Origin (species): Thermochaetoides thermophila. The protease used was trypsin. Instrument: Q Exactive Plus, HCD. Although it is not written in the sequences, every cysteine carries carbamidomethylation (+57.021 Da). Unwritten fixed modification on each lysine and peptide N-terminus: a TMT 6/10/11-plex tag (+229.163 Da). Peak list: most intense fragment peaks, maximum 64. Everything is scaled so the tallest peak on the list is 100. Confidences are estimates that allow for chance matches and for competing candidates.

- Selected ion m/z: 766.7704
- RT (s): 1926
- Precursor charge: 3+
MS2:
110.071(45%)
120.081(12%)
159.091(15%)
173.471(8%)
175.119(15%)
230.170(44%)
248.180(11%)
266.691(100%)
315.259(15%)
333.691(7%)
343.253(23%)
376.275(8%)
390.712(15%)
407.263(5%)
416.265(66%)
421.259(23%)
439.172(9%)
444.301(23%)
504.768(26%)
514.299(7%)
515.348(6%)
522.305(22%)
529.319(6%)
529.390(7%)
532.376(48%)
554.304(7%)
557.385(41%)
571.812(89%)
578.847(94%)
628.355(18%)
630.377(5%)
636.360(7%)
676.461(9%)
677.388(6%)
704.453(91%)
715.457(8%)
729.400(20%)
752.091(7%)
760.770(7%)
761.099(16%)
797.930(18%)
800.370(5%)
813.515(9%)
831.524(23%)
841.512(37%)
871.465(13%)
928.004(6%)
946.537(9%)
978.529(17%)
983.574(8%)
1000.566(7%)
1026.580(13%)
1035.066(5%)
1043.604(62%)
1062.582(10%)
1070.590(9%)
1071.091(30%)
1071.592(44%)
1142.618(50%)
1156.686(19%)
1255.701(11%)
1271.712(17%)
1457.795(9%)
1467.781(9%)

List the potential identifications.
ITLFHWDLPDALDKR [firm]

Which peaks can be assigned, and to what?
175.119 y1
532.376 y2
266.691 y2 2+
831.524 y5
416.265 y5 2+
1043.604 y7
522.305 y7 2+
1156.686 y8
578.847 y8 2+
1271.712 y9
636.360 y9 2+
1457.795 y10
729.400 y10 2+
797.930 y11 2+
871.465 y12 2+
928.004 y13 2+
978.529 y14 2+
343.253 b1
444.301 b2
557.385 b3
704.453 b4
841.512 b5
421.259 b5 2+
514.299 b6 2+
1142.618 b7
571.812 b7 2+
1255.701 b8
628.355 b8 2+
1467.781 b10
515.348 y2-NH3
630.377 y3-NH3
813.515 y5-H2O
407.263 y5-H2O 2+
1026.580 y7-NH3
315.259 a1
529.390 a3
676.461 a4
760.770 prec-H2O 3+
761.099 prec-NH3 3+
439.172 internal HWD
110.071 imm H
120.081 imm F
159.091 imm W
230.170 intact tag

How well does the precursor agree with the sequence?
By calculation the m/z is 766.7719, which means an error of -1.9 ppm.

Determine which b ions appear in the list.
b1, b2, b3, b4, b5, b6, b7, b8 and b10.